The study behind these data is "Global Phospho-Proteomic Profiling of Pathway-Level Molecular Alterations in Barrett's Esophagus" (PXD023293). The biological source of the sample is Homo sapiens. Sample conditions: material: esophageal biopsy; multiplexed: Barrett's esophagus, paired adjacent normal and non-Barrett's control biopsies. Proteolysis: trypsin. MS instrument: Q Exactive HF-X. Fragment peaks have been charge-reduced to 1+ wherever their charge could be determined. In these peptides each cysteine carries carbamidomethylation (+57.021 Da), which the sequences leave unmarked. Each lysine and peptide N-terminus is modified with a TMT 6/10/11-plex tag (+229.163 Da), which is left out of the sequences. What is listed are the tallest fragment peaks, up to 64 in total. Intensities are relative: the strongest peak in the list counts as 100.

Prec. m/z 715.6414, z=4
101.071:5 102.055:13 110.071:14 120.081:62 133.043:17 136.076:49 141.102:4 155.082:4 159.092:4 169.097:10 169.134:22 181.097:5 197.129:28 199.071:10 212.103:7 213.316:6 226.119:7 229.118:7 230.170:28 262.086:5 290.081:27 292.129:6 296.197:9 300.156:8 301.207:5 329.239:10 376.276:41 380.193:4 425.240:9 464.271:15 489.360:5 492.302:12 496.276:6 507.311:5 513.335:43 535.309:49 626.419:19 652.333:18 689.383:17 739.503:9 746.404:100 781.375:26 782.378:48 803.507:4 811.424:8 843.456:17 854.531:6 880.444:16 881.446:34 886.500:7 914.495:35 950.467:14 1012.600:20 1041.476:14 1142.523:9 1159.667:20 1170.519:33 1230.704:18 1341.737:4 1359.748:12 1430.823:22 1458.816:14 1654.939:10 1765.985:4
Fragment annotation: y1+ 376.276, y2+ 513.335, y3+ 626.419, y4+ 739.503, y5+ 854.531, y7+ 1012.600, y8+ 1159.667, y9+ 1230.704, y10+ 1359.748, y11+ 1458.816, y13+ 1654.939, b1+ 301.207, b2+ 464.271, b3+ 535.309, b5+ 689.383, b6+ 746.404, b7+ 843.456, b8+ 914.495, y10-H2O+ 1341.737, y14-NH3+ 1765.985, a3+ 507.311, a8+ 886.500, internal AP-CO 141.102, internal PG 155.082, internal AP 169.097, internal PV-CO 169.134, internal PV 197.129, internal PGG 212.103, internal QP 226.119, internal VE 229.118, internal YQ 292.129, internal PVV 296.197, internal VEA 300.156, internal PGGPA 380.193, internal PVVE 425.240, internal PVVEA 496.276, immonium Q 101.071, immonium E 102.055, immonium H 110.071, immonium F 120.081, immonium Y 136.076, whole tag 230.170
Best hit: AYAPGGPAYQPVVEAFGTDILHK (0.99)
Modifications: only the fixed ones; Mass error: -0.3 ppm; Cleavages seen: 18 of 22; Protein match: Bifunctional coenzyme A synthase (COASY, Q13057); Organism: Homo sapiens; Measured neutral mass: 2858.536 Da; Order not shown by the fragments: P4-G5, Y9-Q10, P11-V12, G17-T18